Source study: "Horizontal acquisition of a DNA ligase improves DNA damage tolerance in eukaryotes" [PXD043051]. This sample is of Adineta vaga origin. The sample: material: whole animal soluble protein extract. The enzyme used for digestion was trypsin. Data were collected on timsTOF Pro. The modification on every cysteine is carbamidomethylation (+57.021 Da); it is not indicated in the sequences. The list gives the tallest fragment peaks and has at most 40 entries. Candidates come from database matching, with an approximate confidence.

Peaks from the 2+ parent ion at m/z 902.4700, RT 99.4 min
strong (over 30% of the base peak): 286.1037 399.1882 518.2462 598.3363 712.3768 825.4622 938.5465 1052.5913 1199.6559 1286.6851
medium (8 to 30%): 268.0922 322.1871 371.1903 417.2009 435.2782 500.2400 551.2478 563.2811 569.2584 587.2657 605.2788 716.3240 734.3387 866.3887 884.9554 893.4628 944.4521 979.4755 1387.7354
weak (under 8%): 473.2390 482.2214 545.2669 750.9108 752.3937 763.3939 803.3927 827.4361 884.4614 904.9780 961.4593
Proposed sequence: DTSLTSFNIINYLFR, 99%
Elemental formula: C83H126N20O25
Error: +2.9 ppm
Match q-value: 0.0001
Order not fixed by the main ion series: D1-S3, Y12-L13, F14-R15
Peak annotations:
ion	m/z
b3-18	286.1037
y2	322.1871
b4-18	399.1882
b4	417.2009
b5-18	500.2400
b5	518.2462
b6-18	587.2657
y4	598.3363
b6	605.2788
y5	712.3768
b7-18	734.3387
y12(2+)	750.9108
y6	825.4622
b8	866.3887
precursor-18(2+)	893.4628
y7	938.5465
b9-18	961.4593
b9	979.4755
y8	1052.5913
y9	1199.6559
y10	1286.6851
y11	1387.7354